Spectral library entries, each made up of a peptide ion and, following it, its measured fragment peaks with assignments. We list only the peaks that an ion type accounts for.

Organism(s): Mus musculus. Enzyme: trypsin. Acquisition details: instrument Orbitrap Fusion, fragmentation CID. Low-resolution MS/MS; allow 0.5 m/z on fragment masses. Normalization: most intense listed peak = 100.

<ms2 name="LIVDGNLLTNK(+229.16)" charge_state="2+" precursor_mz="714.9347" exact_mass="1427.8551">
<x>376.42 377.37 441.49 473.41 490.43 491.46 591.48 592.61 595.40 596.44 602.03 612.38 686.53 687.53 704.44 706.14 708.45 725.41 817.47 818.59 821.44 838.64 839.75 939.48 988.50 989.59 1103.44 1104.47</x>
<RelativeIntensity>27 5 7 4 36 8 84 21 15 5 51 9 4 4 56 100 5 13 19 6 27 24 5 6 12 7 10 7</RelativeIntensity>
<assignment>"y1" "y1 iso1" "b4" "y2-NH3" "y2" "y2 iso1" "y3" "y3 iso1" "b6-NH3" "b6-NH3 iso1" "y9^2+" "b6" "y4-H2O" "y4-NH3" "y4" "parent-H2O^2+" "b7-NH3" "b7" "y5" "y5 iso1" "b8-NH3" "b8" "b8 iso1" "b9" "y7" "y7 iso1" "y8" "y8 iso1"</assignment>
</ms2>
Est. probability: 0.99

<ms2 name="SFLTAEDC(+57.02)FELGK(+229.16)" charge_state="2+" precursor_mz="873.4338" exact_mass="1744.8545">
<x>376.38 377.41 431.23 433.41 434.44 449.29 502.26 520.32 546.39 547.41 631.33 632.33 649.43 657.38 675.41 676.45 746.37 756.38 764.37 765.30 822.41 823.45 864.81 906.25 924.40 925.41 982.48 983.41 1053.29 1054.28 1071.28 1072.28 1079.46 1097.41 1200.30 1201.35 1226.41 1297.36 1298.46 1313.43 1314.38 1370.37 1371.42</x>
<RelativeIntensity>37 6 5 100 18 7 12 5 60 16 12 6 17 3 37 15 5 19 14 6 27 10 49 5 8 3 21 15 7 6 11 8 3 32 15 14 31 27 18 30 28 15 14</RelativeIntensity>
<assignment>"y1" "y1 iso1" "b4-H2O" "y2" "y2 iso1" "b4" "b5-H2O" "b5" "y3" "y3 iso1" "b6-H2O" "b6-H2O iso1" "y9^2+ or b6" "y4-H2O" "y4" "y4 iso1" "b7-H2O" "y11^2+" "b7" "b7 iso1" "y5" "y5 iso1" "parent-H2O^2+" "b8-H2O" "b8" "b8 iso1" "y6" "y6 iso1" "b9-H2O" "b9-H2O iso1" "b9" "b9 iso1" "y7-H2O" "y7" "b10" "b10 iso1" "y8" "y9" "y9 iso1" "b11" "b11 iso1" "b12" "b12 iso1"</assignment>
</ms2>
Est. probability: 0.99

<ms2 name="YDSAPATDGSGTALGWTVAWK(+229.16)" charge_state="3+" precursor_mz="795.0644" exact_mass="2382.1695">
<x>376.38 377.41 437.19 544.36 562.41 563.42 605.30 615.45 633.37 706.31 732.51 733.54 775.95 782.13 815.60 816.46 826.55 833.46 834.27 876.33 902.80 911.54 974.33 1004.56</x>
<RelativeIntensity>47 9 14 4 100 32 4 3 73 7 15 5 14 7 4 3 14 8 3 32 30 74 20 31</RelativeIntensity>
<assignment>"y1" "y1 iso1" "b4" "y2-H2O" "y2" "y2 iso1" "b6" "y3-H2O" "y3" "b7" "y4" "y4 iso1" "b16^2+" "y13^2+" "y5-H2O" "y5-H2O iso1" "b17^2+" "y5" "y5 iso1" "b18^2+" "b19-H2O^2+ or b19-NH3^2+" "b19^2+" "y17^2+" "b20^2+"</assignment>
</ms2>
Est. probability: 0.99

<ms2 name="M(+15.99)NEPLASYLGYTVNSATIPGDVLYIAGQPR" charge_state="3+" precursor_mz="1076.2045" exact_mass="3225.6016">
<x>457.31 458.27 528.41 641.47 643.75 672.31 759.39 804.49 805.58 829.34 886.46 906.31 917.45 918.56 922.35 962.30 971.33 986.48 1035.33 1036.31 1211.82 1255.40 1256.44 1285.54 1286.58 1313.61 1350.64 1377.17 1385.70 1398.67 1399.56 1455.43 1456.45 1478.67 1499.59 1941.73 1942.65</x>
<RelativeIntensity>12 3 13 9 33 7 7 12 5 10 9 30 6 4 4 28 4 3 11 6 22 14 10 100 66 3 11 12 9 5 3 6 5 9 3 18 22</RelativeIntensity>
<assignment>"y4" "y4 iso1" "y5" "y6" "y12^2+" "b6" "b7" "y7" "y7 iso1" "y16^2+ or b15^2+" "y17^2+" "b17-H2O^2+" "y8" "y8 iso1" "b8" "b18-H2O^2+" "b18^2+" "y19^2+" "b9" "b9 iso1" "b23^2+" "b11" "b11 iso1" "y12" "y12 iso1" "y25^2+" "b25^2+" "b26-H2O^2+ or b26-NH3^2+" "b26^2+" "y13" "y13 iso1" "b13" "b13 iso1" "b28^2+" "y14" "b18" "b18 iso1"</assignment>
</ms2>
Est. probability: 0.90
Competing matches: MNEP(+15.99)LASYLGYTVNSATIPGDVLYIAGQPR, 0.05

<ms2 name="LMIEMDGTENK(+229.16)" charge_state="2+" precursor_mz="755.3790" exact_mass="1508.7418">
<x>376.38 377.39 473.38 487.37 488.25 490.42 491.46 576.84 618.36 619.40 620.36 624.48 633.50 720.44 733.31 734.24 759.46 777.44 778.50 892.44 1006.46 1020.41 1023.38 1024.38 1152.41</x>
<RelativeIntensity>83 10 17 33 12 89 16 26 26 69 26 37 99 35 86 36 10 100 25 92 12 29 44 22 28</RelativeIntensity>
<assignment>"y1" "y1 iso1" "y2-NH3" "b4" "b4 iso1" "y2" "y2 iso1" "y8^2+" "b5" "y3" "y3 iso1" "y9-H2O^2+" "y9^2+" "y4" "b6" "b6 iso1" "y5-H2O" "y5" "y5 iso1" "y6" "y7-NH3" "b9" "y7" "y7 iso1" "y8"</assignment>
</ms2>
Est. probability: 0.99